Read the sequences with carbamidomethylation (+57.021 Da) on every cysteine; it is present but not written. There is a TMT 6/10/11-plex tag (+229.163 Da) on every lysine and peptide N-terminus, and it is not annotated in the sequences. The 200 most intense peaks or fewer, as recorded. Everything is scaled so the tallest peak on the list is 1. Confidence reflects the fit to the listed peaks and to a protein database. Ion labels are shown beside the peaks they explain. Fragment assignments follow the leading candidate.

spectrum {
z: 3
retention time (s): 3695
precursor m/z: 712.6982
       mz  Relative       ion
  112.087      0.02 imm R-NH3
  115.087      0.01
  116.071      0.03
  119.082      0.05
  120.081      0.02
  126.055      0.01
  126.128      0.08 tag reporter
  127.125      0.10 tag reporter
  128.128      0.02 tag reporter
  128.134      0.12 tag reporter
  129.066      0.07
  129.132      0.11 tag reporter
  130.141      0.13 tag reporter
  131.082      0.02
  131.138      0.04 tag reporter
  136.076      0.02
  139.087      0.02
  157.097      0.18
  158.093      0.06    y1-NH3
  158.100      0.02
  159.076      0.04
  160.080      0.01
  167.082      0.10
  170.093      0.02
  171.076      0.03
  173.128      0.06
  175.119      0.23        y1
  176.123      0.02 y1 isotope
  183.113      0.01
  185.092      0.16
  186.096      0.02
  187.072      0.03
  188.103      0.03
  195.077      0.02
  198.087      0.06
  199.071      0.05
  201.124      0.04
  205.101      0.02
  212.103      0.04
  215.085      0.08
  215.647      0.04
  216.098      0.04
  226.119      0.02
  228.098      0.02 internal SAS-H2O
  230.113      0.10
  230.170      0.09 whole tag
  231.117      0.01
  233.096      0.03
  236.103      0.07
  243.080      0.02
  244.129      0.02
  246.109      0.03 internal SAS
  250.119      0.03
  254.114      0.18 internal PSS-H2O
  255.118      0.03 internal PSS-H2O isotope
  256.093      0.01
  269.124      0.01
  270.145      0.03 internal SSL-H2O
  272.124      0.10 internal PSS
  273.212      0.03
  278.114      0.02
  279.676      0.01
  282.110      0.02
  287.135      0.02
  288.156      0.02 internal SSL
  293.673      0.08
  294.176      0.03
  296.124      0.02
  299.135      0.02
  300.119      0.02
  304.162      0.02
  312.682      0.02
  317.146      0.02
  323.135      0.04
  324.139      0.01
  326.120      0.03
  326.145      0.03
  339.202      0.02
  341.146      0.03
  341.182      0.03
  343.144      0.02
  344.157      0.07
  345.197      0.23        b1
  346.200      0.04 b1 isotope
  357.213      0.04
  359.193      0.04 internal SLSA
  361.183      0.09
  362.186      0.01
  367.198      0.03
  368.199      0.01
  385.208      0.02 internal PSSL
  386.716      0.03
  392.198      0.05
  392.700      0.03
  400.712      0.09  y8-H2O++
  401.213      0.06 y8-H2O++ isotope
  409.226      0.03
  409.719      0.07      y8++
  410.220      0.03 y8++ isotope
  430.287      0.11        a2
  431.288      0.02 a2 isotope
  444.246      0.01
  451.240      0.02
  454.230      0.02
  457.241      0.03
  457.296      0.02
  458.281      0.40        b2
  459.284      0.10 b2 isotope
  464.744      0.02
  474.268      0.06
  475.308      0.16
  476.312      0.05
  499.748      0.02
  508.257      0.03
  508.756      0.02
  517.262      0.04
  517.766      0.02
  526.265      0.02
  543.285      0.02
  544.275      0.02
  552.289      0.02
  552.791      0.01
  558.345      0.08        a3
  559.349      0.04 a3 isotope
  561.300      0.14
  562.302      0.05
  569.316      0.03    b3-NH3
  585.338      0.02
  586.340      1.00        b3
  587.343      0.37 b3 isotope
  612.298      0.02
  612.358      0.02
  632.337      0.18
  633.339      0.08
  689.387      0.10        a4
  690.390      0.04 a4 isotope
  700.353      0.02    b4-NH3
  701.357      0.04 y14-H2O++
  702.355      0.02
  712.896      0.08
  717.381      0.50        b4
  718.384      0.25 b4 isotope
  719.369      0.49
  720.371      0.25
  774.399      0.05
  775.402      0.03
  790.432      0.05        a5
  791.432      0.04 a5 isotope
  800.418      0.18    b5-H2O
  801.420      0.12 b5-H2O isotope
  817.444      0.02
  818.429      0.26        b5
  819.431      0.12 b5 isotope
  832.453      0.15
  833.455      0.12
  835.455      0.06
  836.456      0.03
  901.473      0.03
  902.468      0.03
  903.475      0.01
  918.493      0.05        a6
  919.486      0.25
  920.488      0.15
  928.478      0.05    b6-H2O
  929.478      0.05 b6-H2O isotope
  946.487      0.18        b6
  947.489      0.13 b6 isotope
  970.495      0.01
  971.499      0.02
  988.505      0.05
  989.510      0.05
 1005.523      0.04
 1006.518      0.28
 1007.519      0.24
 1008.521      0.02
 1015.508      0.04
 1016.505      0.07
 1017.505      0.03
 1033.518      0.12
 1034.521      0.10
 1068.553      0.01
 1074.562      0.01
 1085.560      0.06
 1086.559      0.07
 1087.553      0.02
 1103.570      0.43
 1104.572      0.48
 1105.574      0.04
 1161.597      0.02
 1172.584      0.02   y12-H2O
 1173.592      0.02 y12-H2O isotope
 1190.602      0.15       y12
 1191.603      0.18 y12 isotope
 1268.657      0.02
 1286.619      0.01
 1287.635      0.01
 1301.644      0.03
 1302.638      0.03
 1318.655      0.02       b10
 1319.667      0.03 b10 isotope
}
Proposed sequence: DIQMTQTPSSLSASLGDR (confidence 90%)
Mods: only the fixed ones | Elemental formula: C85[13C]4H151N24[15N]O33S | Explained intensity: 46% | Cleavages seen: 8 of 17 | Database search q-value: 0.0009 | Observed mass: 2135.073 Da | Order not fixed by the main ion series: T7-S10, L11-D17

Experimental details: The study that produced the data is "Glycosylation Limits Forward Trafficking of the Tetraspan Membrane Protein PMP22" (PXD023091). The sample was prepared from Homo sapiens. The study asks how N-glycosylation and ER quality control factors limit plasma membrane trafficking of PMP22 and its Charcot-Marie-Tooth disease variants. Myc-tagged wild type, glycosylation-deficient N41Q and unstable L16P PMP22 were expressed in HEK293 cells and co-immunoprecipitated with anti-myc beads; interacting proteins were quantified by TMT 6-plex against mock (untagged) controls. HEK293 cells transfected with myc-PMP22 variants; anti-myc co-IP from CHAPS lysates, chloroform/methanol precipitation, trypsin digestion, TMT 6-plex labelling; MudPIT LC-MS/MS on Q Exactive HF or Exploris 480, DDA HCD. The sample: strain: HEK293; material: cell lysate; treatment: anti-myc co-immunoprecipitation (PMP22 bait); extract: anti-myc immunoprecipitate; method: TMT 6-plex, MudPIT LC-MS/MS. The enzyme used for digestion was trypsin. MS/MS fragmentation: HCD.